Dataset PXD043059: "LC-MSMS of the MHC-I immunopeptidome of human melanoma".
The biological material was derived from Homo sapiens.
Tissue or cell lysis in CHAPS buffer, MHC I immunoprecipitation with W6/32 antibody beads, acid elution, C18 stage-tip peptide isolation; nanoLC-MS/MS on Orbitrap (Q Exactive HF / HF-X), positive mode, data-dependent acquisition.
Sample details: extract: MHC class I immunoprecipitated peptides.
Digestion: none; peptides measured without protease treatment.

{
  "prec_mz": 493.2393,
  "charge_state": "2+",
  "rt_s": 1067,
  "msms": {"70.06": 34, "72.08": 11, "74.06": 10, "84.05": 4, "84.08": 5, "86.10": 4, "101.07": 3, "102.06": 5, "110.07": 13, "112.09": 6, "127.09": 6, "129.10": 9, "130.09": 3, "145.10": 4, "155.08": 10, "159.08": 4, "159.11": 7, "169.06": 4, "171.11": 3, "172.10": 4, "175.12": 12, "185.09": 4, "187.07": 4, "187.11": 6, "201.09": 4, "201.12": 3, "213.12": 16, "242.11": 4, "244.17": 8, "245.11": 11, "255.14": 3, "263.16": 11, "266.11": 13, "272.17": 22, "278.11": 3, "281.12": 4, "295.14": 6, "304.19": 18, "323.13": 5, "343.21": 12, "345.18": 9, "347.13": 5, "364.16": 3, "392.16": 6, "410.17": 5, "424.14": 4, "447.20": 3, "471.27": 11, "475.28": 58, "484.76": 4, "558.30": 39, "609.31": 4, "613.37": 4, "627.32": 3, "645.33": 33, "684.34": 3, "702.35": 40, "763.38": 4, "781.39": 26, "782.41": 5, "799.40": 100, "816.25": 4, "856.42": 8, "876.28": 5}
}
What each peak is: 175.12 [y1 +R]; 272.17 [y2 +P]; 343.21 [y3 +A]; 471.27 [y4 +Q]; 558.30 [y5 +S]; 645.33 [y6 +S]; 702.35 [y7 +G]; 799.40 [y8 +P]; 856.42 [y9 +G]; 187.07 [b2 +EG]; 255.14 [y2-NH3]; 627.32 [y6-H2O]; 684.34 [y7-H2O]; 781.39 [y8-H2O]; 169.06 [b2-H2O]; 266.11 [b3-H2O]; 323.13 [b4-H2O]; 410.17 [b5-H2O]; 102.06 [a1]; 159.08 [a2]; 127.09 [int. GP-CO]; 155.08 [int. GP]; 242.11 [int. PGS]; 70.06 [immonium P]; 84.05 [immonium E-H2O]; 101.07 [immonium Q]; 112.09 [immonium R-NH3]
Best hit: EGPGSSQAPR, probability 99%
Chemical formula: C39H64N14O16; Error: +1.6 ppm; Matched intensity: 60%; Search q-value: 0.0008; From protein: Alpha-taxilin (TXLNA, P40222); Location: 44-53; Protein's organism: Homo sapiens; Precursor neutral mass: 984.464 Da; Residues whose order the peaks leave open: none